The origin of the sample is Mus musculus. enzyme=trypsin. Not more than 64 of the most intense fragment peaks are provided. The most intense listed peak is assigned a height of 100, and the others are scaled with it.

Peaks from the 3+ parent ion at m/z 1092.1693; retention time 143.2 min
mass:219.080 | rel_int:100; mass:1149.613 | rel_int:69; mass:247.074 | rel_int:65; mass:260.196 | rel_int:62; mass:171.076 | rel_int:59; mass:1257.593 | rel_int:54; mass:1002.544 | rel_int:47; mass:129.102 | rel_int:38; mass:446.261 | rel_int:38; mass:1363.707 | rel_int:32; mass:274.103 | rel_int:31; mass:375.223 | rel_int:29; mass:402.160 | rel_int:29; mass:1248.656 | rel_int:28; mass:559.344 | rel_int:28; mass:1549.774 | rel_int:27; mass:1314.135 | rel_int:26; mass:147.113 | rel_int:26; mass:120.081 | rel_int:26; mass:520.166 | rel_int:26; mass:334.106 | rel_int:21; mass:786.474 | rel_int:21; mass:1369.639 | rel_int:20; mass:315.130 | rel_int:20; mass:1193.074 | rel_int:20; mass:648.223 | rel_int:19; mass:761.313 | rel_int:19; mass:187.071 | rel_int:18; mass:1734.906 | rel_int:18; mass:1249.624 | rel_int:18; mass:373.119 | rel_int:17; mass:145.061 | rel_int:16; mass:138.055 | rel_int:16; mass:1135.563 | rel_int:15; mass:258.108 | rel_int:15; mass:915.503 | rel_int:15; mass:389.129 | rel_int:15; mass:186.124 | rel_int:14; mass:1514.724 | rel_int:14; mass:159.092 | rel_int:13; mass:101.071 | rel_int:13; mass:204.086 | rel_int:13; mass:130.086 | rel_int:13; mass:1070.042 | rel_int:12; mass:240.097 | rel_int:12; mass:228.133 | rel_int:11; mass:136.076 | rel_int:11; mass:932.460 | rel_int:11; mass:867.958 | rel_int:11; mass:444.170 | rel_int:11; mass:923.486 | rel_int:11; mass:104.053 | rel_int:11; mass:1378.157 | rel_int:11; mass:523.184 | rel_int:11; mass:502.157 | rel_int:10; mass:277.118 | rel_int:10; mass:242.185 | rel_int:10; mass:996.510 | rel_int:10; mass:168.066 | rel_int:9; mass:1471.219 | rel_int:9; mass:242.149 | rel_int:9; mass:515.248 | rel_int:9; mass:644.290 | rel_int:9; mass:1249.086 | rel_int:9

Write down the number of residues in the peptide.
28 amino acid residues.

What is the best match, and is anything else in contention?
DMSGEQIEDMFEQGKWDVFSENLLADLK 0.99

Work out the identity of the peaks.
101.071 is imm(Q), 104.053 is imm(M), 120.081 is imm(F), 129.102 is y1-H2O, 130.086 is y1-NH3, 145.061 is internal SG, 147.113 is y1, 159.092 is imm(W), 186.124 is internal GK, 187.071 is internal GE, 219.080 is a2, 228.133 is internal NL, 240.097 is internal EQ-H2O, 242.149 is internal QI, 242.185 is y2-H2O, 247.074 is b2, 258.108 is internal EQ, 260.196 is y2, 274.103 is internal SGE, 277.118 is internal FE, 315.130 is internal GEQ, 334.106 is b3, 373.119 is b4-H2O, 375.223 is y3, 402.160 is internal SGEQ, 446.261 is y4, 502.157 is b5-H2O, 520.166 is b5, 523.184 is internal EDMF, 559.344 is y5, 648.223 is b6, 761.313 is b7, 786.474 is y7, 867.958 is y15(2+), 915.503 is y8, 996.510 is y17(2+), 1002.544 is y9, 1070.042 is y18(2+), 1135.563 is y19(2+), 1149.613 is y10, 1193.074 is y20(2+), 1249.086 is y21-NH3(2+), 1257.593 is y21(2+), 1314.135 is y22(2+), 1363.707 is y12, 1369.639 is y23-NH3(2+), 1378.157 is y23(2+), 1514.724 is y26(2+), 1549.774 is y13, 1734.906 is y15

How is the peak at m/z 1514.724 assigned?
Identity of m/z 1514.724: y26(2+) - the last 26 residues (SGEQIEDMFEQGKWDVFSENLLADLK), charge 2+.

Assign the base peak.
m/z 219.080 is identified as a2, representing the first 2 residues (DM), charge 1+, minus CO.

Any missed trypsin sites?
1, after K15.